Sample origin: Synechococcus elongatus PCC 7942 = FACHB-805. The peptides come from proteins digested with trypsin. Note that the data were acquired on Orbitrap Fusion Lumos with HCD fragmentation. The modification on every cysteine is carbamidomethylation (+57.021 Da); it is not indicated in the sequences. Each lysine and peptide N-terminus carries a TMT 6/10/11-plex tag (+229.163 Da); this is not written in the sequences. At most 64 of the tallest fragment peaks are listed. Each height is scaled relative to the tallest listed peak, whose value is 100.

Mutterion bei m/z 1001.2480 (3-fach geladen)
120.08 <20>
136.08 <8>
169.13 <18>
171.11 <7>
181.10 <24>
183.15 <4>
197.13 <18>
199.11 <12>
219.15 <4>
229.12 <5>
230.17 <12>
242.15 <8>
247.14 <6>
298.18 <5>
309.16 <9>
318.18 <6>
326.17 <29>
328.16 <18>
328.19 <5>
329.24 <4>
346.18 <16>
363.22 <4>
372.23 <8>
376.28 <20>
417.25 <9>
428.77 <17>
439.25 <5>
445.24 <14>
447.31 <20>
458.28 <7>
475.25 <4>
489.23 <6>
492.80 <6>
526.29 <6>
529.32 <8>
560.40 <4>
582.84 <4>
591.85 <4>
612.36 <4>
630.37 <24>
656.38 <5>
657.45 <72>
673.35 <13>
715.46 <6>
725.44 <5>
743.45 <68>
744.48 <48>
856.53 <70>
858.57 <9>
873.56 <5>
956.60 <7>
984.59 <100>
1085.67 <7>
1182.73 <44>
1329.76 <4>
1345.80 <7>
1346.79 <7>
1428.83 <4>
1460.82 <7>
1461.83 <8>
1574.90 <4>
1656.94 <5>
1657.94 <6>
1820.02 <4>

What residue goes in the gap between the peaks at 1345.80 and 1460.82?
The step is 115.02; aspartate (D) has residue mass 115.03 and matches it.

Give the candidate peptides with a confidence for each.
VEATLIQPTFVIDYPVEISPLAK
P(correct): 0.99
Could also be: none

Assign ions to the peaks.
376.28: y(1) +K, 447.31: y(2) +A, 560.40: y(3) +L, 657.45: y(4) +P, 744.48: y(5) +S, 1085.67: y(8) +VEI, 1345.80: y(10) +YP, 1460.82: y(11) +D, 329.24: b(1) +V, 458.28: b(2) +E, 529.32: b(3) +A, 630.37: b(4) +T, 743.45: b(5) +L, 856.53: b(6) +I, 984.59: b(7) +Q, 1329.76: b(10) +PTF, 1428.83: b(11) +V, 1656.94: b(13) +ID, 612.36: b(4)-H2O, 725.44: b(5)-H2O, 715.46: a(5), 956.60: a(7), 169.13: int(PV-CO), 171.11: int(PT-CO), 181.10: int(PT-H2O), 197.13: int(PV), 199.11: int(PT), 219.15: int(FV-CO), 229.12: int(ID), 242.15: int(IQ), 247.14: int(FV), 298.18: int(ISP), 326.17: int(PVE), 328.16: int(PTF-H2O), 328.19: int(VID), 346.18: int(PTF), 439.25: int(PVEI), 445.24: int(PTFV), 475.25: int(FVID), 489.23: int(IDYP), 526.29: int(PVEIS), 673.35: int(PTFVID), 120.08: F immonium, 136.08: Y immonium, 230.17: tag ion, 1346.79: y(10) iso1, 1461.83: y(11) iso1, 1657.94: b(13) iso1

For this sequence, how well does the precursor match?
theoretical_mz=1001.2470; error=+1.0 ppm.